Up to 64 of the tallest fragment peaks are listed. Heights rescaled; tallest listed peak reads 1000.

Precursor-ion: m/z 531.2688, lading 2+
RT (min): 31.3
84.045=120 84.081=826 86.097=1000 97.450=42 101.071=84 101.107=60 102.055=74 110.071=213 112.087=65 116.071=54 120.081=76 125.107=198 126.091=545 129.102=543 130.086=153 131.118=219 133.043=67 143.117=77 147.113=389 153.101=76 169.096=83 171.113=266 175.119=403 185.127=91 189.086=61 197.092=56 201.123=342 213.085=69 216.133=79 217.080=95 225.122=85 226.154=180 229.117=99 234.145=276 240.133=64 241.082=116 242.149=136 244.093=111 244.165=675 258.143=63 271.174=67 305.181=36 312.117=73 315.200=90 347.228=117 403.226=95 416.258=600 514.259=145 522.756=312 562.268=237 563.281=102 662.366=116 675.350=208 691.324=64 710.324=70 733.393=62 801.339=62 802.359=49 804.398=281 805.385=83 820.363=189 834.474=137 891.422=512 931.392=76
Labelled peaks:
147.113,y1 +K
244.165,y2 +P
315.200,y3 +A
562.268,y5 +SC(cam)
675.350,y6 +L
804.398,y7 +E
891.422,y8 +S
171.113,b1 +(ac)-K
258.143,b2 +S
129.102,y1-H2O
130.086,y1-NH3
226.154,y2-H2O
240.133,b2-H2O
801.339,b7-NH3
143.117,a1
522.756,parent-NH3++
84.045,immonium E-H2O
84.081,immonium K-NH3
86.097,immonium L/I
101.107,immonium K
102.055,immonium E
133.043,immonium C(cam)
Suggested sequence: (ac)-KSELSC(cam)APK (prob. 0.90)
Mods: acetylation on the N-terminus and carbamidomethylation on C6
Elemental formula: C44H76N12O16S
Theoretical neutral mass: 1060.5223 Da
Precursor mass error: +0.7 ppm
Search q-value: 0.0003
Protein: Coronin-1C (Coro1c, Q9WUM4)
Residues: 419-427
Organism: Mus musculus

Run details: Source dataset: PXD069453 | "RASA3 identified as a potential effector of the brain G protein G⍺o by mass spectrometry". The biological material was derived from Mus musculus. The sample: material: whole brain lysate immunoprecipitate; treatment: control IgG IP; extract: gel plug in-gel tryptic digest. The protein sample was treated with trypsin for digestion. The instrument in this experiment was Q Exactive Plus.